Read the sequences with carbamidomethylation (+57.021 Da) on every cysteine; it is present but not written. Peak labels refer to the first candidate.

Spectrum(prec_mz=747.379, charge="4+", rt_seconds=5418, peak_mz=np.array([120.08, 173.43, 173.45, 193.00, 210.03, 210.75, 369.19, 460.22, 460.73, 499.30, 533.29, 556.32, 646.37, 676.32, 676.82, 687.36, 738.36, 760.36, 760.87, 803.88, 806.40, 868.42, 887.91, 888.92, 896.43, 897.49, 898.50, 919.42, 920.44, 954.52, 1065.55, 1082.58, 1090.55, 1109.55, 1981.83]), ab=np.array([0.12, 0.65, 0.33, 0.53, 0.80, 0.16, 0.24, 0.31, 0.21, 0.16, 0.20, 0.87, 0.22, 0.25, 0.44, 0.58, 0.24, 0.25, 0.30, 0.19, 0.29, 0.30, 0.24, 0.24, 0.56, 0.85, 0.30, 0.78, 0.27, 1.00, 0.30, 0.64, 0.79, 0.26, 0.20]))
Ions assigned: 499.30: y4, 556.32: y5 +G, 687.36: y6 +M, 897.49: y8 +PL, 954.52: y9 +G, 1082.58: y10 +Q, 1109.55: b11, 676.32: b14 2+ +QGG, 760.36: b16 2+ +PA, 803.88: b17 2+ +S, 896.43: b19 2+ +QG, 369.19: y3-NH3, 1065.55: y10-NH3, 533.29: y10-NH3 2+, 887.91: b19-NH3 2+, 760.87: b16 2+ M+1
Ranked matches:
1. GMQGPPHPHGIQGGPASQGIQGPLMGLNPR | fairly confident, 90%
Modified residues: none
Chemical formula: C128H204N42O37S2
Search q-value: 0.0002
Source protein: pre-mRNA 3' end processing protein WDR33 (Wdr33, Q8K4P0)
Protein positions: 747-776
Taxon: Mus musculus
Residues the ladder does not order: G1-I11, Q12-G14, P15-A16, Q18-G19, P23-L24, L27-R30

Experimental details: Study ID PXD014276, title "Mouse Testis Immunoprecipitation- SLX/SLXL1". Species: Mus musculus. Conditions of this sample: material: testis lysate; treatment: SLX/SLXL1 antibody immunoprecipitation. Cleaved with trypsin. Ion dissociation was performed by HCD.